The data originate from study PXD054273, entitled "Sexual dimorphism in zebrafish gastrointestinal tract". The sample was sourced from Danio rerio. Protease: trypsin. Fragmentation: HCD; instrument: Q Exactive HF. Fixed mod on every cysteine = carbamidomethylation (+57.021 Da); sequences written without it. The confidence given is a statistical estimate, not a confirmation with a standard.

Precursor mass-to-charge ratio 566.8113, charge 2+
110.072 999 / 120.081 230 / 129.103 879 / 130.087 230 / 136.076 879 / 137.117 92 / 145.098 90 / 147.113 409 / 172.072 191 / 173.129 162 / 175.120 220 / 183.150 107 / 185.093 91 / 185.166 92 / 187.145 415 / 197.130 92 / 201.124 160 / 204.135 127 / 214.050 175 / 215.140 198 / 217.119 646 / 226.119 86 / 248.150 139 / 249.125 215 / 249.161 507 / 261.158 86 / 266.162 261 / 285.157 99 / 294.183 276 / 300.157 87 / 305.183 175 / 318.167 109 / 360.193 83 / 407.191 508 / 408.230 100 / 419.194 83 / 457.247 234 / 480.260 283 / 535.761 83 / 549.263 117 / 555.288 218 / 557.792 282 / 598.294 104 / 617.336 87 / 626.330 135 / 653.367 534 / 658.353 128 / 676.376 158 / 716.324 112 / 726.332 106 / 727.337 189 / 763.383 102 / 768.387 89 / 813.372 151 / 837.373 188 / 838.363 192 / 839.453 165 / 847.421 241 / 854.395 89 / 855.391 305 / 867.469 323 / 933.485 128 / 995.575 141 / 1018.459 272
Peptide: HKVDPVYFK
Match confidence: 0.99
Modified residues: none
Molecular formula: C55H81N13O13
Cleavages seen: 7 of 8
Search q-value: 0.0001
Source protein: Cytoglobin-1 (cygb1, Q8UUR3)
Organism: Danio rerio
Precursor neutral mass: 1131.608 Da
Explained peaks: 110.07 [H immonium], 120.08 [F immonium], 129.10 [y1-18], 130.09 [y1-17], 136.08 [Y immonium], 147.11 [y1], 248.15 [b2-18], 266.16 [b2], 294.18 [y2], 360.19 [internal-PVY], 457.25 [y3], 480.26 [b4], 653.37 [y5], 676.38 [b6], 768.39 [y6], 839.45 [b7], 867.47 [y7], 995.58 [y8]